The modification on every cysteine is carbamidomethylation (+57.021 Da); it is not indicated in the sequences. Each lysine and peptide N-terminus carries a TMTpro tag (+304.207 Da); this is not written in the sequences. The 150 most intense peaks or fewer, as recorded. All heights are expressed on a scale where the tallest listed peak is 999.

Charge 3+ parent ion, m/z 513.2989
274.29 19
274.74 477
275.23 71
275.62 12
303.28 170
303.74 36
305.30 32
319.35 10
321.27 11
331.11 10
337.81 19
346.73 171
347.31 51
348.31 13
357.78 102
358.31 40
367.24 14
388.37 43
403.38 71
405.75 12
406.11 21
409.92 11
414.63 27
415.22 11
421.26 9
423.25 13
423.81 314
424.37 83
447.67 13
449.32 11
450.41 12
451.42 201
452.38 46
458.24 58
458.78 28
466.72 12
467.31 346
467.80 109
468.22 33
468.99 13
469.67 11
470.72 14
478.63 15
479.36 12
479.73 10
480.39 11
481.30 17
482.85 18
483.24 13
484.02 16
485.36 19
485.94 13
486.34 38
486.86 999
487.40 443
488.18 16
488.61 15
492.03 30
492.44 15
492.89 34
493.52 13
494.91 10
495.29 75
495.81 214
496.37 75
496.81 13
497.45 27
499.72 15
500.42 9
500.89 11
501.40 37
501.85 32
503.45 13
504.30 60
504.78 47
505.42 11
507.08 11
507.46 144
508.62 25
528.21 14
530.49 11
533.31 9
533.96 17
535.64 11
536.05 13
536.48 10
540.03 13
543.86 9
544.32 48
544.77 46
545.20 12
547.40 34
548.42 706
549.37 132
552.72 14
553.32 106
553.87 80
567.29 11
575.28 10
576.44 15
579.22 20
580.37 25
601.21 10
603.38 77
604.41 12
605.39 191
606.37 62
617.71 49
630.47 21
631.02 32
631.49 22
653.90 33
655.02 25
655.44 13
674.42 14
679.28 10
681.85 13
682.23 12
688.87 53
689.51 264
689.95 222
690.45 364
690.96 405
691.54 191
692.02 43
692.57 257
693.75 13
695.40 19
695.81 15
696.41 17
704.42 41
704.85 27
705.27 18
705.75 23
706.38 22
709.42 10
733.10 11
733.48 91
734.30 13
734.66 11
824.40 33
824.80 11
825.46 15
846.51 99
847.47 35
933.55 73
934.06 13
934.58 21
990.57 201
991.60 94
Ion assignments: y2²⁺ or b2²⁺ 274.74, y1 451.42, y1+i 452.38, b6-H2O²⁺ or y6-H2O²⁺ 486.86, y6²⁺ or b6²⁺ 495.81, precursor-H2O³⁺ 507.46, y2 548.42, y2+i 549.37, y7²⁺ 553.32, y3-H2O 631.49, b6 or y6 990.57
Peptide call: ENINNTPK
Conf.: 0.35
Could also be: none in contention
Measured neutral mass: 1536.875 Da

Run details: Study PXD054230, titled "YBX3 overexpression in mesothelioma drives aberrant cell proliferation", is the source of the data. The sample is from Homo sapiens. The sample: material: cultured cells; extract: OOPS interface (RNA-bound proteins); mixed conditions: mesothelioma patient-derived cell lines 7T, 8T, 13T and healthy primary control cells. Enzymatic digestion was performed using trypsin. Acquisition details: instrument Orbitrap Fusion Lumos, fragmentation CID. MS2 resolution: low (0.5 m/z tolerance).